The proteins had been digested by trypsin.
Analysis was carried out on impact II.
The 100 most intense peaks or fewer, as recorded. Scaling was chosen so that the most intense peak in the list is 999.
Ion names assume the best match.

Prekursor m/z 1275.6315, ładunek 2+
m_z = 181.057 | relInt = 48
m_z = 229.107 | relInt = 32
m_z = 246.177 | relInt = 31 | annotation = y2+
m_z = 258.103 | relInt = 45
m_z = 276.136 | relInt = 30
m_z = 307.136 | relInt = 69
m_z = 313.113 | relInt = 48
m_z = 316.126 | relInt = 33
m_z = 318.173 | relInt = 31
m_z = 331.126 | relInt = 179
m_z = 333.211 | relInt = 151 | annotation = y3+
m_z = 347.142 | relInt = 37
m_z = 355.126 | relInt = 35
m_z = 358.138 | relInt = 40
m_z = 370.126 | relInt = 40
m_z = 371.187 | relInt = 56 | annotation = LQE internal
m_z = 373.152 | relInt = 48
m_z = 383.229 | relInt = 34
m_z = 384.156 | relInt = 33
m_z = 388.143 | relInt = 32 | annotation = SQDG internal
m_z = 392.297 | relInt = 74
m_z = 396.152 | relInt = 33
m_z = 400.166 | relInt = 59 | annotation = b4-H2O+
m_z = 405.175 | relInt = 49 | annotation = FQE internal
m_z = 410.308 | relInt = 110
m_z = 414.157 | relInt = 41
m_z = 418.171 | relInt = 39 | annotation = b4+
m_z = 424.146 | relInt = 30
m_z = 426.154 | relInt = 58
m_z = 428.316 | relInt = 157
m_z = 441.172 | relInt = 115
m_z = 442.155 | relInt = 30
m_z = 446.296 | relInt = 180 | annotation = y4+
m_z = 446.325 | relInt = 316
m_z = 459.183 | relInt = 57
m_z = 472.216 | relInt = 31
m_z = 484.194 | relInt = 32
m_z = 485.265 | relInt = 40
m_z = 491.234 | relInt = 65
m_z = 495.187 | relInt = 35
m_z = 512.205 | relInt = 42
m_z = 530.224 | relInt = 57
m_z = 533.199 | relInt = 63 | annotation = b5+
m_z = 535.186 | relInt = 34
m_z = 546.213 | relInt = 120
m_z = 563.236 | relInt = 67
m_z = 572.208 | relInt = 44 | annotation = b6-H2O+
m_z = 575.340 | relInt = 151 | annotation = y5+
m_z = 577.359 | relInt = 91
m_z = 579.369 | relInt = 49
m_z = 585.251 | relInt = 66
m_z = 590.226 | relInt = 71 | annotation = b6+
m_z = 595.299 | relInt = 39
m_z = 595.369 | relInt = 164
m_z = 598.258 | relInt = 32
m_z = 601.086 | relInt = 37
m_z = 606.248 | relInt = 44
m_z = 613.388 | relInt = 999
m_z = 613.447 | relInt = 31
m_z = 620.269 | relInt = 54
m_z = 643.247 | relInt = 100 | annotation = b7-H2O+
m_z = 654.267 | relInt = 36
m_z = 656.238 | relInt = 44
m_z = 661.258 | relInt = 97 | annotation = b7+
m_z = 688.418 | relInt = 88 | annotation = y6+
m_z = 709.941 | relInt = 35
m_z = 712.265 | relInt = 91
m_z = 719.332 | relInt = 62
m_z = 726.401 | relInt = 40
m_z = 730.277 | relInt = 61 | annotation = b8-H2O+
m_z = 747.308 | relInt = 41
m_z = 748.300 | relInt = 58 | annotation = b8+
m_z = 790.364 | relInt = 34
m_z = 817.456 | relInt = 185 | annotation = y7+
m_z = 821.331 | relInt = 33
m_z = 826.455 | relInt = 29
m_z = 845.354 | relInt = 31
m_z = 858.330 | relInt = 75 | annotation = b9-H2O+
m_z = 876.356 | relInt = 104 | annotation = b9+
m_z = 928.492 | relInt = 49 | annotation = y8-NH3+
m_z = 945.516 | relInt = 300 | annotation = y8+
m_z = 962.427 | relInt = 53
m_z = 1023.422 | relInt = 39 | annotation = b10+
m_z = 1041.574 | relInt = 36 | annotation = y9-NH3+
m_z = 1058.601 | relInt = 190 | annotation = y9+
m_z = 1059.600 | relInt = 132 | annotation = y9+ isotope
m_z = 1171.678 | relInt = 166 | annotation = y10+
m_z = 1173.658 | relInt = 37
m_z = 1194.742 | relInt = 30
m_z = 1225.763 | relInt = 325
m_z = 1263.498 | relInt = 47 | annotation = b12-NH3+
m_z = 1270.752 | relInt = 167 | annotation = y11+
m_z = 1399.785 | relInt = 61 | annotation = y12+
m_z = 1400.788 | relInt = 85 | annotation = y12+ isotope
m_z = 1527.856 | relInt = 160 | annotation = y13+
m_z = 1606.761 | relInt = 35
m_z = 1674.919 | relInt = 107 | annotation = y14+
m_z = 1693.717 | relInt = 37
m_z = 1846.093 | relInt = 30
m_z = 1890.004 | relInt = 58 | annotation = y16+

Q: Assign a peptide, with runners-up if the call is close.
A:
  AMSQDGASQFQEVILQELELSVK [0.99]

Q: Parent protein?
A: UTP--glucose-1-phosphate uridylyltransferase (Ugp2, A0A9K3Y8H8), residues 11 to 33.

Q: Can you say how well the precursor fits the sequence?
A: The error is -7.8 ppm relative to the theoretical m/z of 1275.6414.

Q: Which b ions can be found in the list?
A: b4, b5, b6, b7, b8, b9 and b10.

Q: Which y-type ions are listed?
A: y2, y3, y4, y5, y6, y7, y8, y9, y10, y11, y12, y13, y14 and y16.